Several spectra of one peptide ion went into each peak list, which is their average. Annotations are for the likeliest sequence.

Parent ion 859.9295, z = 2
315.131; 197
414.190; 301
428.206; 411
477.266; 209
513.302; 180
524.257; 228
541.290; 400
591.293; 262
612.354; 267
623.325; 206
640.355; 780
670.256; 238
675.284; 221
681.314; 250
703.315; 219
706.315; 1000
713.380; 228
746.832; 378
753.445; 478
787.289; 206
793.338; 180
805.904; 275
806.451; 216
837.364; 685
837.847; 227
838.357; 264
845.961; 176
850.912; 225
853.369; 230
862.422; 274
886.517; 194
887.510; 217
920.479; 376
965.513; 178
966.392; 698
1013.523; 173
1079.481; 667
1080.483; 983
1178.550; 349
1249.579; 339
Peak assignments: 591.293 is y5 | 706.315 is y6 +N[+0.9840] | 837.364 is y7 +M | 966.392 is y8 +E | 1079.481 is y9 +L | 1178.550 is y10 +V | 1249.579 is y11 +A | 746.832 is y13++ +DQ | 541.290 is b5 | 640.355 is b6 +V | 753.445 is b7 +L | 1013.523 is b9 +EM | 524.257 is b5-NH3 | 623.325 is b6-NH3 | 513.302 is a5 | 850.912 is prec-H2O++ | 315.131 is DQA internal | 414.190 is DQAV internal | 428.206 is LDQA internal | 838.357 is y7 iso1
Suggested sequence: ILDQAVLEMN[+0.9840]DDLTK [99%]
Modifications: deamidation on N10; Molecular formula: C73H123N17O28S; Calculated monoisotopic mass: 1717.8444 Da; Share of listed intensity explained: 60%

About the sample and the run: The sample under study is from Zea mays. The spectra were recorded with CID fragmentation.